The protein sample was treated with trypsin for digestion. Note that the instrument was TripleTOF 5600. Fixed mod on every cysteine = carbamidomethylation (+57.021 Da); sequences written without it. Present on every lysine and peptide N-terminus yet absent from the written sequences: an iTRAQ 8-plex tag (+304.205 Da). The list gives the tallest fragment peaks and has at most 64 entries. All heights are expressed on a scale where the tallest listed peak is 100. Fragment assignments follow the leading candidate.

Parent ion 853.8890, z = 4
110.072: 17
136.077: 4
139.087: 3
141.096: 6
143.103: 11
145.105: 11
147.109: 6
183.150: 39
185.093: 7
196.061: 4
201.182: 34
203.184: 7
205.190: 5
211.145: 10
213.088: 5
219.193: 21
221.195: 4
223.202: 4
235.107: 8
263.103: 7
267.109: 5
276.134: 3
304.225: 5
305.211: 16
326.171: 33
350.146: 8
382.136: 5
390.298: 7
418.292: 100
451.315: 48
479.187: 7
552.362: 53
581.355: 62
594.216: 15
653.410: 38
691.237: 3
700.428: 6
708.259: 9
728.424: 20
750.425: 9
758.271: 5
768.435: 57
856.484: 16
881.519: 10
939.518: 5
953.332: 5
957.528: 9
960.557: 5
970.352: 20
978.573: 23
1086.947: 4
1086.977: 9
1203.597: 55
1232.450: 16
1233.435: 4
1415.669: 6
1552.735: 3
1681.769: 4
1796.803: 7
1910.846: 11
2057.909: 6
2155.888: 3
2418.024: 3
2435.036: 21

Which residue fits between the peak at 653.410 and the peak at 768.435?
The gap amounts to 115.025; the matching residue is aspartate (D) at residue mass 115.027.

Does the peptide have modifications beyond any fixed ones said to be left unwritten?
No reportable modification.

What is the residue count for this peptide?
Residues: 23.

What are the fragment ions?
451.32 y1 +K, 552.36 y2 +T, 653.41 y3 +T, 768.44 y4 +D, 881.52 y5 +L, 978.57 y6 +P, 418.29 b1 +L, 581.36 b2 +Y, 728.42 b3 +F, 856.48 b4 +Q, 957.53 b5 +T, 1203.60 b7 +MD, 1415.67 b9 +PD, 1552.74 b10 +H, 1681.77 b11 +E, 1796.80 b12 +D, 1910.85 b13 +N, 2057.91 b14 +F, 1086.98 b15(2+) +D, 2435.04 b17 +FD, 750.43 y4-H2O, 960.56 y6-H2O, 939.52 b5-H2O, 2155.89 b15-NH3, 2418.02 b17-NH3, 390.30 a1, 700.43 a3, 183.15 int PL-CO, 185.09 int DP-CO, 211.15 int PL, 213.09 int DP, 235.11 int FD-CO, 263.10 int FD, 267.11 int HE, 276.13 int FQ, 326.17 int DPL, 350.15 int PDH, 382.14 int DHE, 479.19 int PDHE, 594.22 int PDHED, 708.26 int PDHEDN, 110.07 imm. H, 136.08 imm. Y, 305.21 intact tag

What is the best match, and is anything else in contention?
LYFQTMDPDHEDNFDFDPLDTTK (confident)

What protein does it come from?
Catalase (Ahy_A08g037744, A0A445BRP0), residues 269 to 291.

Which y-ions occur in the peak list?
y1, y2, y3, y4, y5 and y6.

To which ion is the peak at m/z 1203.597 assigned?
The ion at m/z 1203.597 is b7, corresponding to the first 7 residues (LYFQTMD), charge 1+.

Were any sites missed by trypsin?
No missed cleavages.